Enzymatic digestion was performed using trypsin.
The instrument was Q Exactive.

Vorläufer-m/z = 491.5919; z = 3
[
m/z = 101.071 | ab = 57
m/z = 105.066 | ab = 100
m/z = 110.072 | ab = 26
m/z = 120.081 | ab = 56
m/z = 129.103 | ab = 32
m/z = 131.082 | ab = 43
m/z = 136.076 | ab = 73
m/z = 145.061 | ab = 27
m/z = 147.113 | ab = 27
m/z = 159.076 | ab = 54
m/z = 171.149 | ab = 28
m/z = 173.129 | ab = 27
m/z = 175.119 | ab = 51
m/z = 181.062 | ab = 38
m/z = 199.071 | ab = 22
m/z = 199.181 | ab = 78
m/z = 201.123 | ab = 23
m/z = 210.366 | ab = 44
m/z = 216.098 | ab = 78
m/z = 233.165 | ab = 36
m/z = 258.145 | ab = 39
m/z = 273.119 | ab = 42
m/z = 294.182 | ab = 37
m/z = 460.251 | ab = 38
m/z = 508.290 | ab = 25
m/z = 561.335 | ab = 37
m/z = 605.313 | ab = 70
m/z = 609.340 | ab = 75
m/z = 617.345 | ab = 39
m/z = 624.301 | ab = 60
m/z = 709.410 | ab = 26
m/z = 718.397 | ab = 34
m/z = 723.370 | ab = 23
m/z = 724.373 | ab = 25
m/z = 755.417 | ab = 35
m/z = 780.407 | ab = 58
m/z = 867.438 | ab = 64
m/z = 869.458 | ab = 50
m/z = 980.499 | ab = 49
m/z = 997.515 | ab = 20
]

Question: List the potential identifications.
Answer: SQFLQNGHSVLSR
Match probability: 0.99
Other candidates: nothing close

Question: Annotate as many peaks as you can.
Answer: 175.119 -> y1; 561.335 -> y5; 755.417 -> y7; 869.458 -> y8; 997.515 -> y9; 216.098 -> b2; 980.499 -> y9-17; 199.071 -> b2-17; 101.071 -> Q immonium; 110.072 -> H immonium; 120.081 -> F immonium

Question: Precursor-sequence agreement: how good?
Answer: m/z calculated: 491.5917. Resulting error: +0.5 ppm.

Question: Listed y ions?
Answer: y1, y5, y7, y8 and y9.